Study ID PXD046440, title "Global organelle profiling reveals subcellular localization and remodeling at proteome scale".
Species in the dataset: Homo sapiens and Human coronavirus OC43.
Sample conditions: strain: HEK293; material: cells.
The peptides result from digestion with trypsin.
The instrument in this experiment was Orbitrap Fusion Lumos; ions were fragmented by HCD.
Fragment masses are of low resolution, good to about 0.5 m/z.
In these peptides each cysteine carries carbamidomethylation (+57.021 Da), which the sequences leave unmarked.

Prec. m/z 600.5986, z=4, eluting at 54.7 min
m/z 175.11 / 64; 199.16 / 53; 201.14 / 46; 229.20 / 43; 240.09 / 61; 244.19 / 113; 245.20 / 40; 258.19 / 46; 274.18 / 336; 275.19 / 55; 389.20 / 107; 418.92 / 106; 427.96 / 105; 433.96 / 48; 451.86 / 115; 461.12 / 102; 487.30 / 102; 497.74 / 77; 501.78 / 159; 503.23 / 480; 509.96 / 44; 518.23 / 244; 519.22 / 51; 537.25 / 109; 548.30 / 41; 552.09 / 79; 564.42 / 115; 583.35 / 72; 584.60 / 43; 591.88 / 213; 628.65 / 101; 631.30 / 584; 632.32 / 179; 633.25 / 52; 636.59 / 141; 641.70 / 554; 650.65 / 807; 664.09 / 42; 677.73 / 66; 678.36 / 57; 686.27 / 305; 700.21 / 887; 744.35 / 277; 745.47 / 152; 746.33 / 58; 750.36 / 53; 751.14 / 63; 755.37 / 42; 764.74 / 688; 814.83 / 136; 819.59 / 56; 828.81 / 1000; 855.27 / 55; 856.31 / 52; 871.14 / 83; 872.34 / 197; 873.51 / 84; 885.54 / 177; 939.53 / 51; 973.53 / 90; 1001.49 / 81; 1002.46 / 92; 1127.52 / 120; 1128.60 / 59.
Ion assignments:
mz,ion
175.11,y1
274.18,y2
389.20,y3
418.92,b7++
503.23,b9++
518.23,y4
519.22,y4 iso1
631.30,y5
632.32,y5 iso1
650.65,b12++
700.21,b13++
744.35,y6
745.47,y6 iso1
764.74,b14++
828.81,b15++
872.34,y7
873.51,y7 iso1
1001.49,y8
Possible peptides: {"RVLLPTRPAPPTVEQILEDVR": "99%"}
Modifications: none | Bonds covered: 11 of 20 | Protein match: UPF0449 protein C19orf25 (C19orf25, Q9UFG5) | Taxon: Homo sapiens | Residues whose order the peaks leave open: R1-R7, P8-A9, P10-T12